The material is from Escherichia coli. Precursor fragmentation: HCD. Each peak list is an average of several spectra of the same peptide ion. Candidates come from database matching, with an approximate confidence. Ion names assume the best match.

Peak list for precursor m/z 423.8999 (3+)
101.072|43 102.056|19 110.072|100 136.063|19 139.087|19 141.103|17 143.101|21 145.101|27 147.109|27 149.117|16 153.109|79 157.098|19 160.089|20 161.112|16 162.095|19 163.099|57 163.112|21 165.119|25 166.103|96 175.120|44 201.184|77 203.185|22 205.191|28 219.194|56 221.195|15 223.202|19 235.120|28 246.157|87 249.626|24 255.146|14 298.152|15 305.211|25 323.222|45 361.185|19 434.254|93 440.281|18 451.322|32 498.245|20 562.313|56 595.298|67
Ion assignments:
101.07	immonium Q
102.06	immonium E
110.07	immonium H
175.12	y1
246.16	y2
249.63	y4++
298.15	y5++
305.21	cleaved tag
361.19	y3
434.25	b1
498.25	y4
562.31	b2
595.30	y5
Top hit: [+304.2054]-EQIPHDAR
Confidence in the match: 0.99
PTMs: an iTRAQ 8-plex tag on the N-terminus
Protein: NADPH-dependent aldehyde reductase YqhD (yqhD, Q46856)
Position in protein: 24-31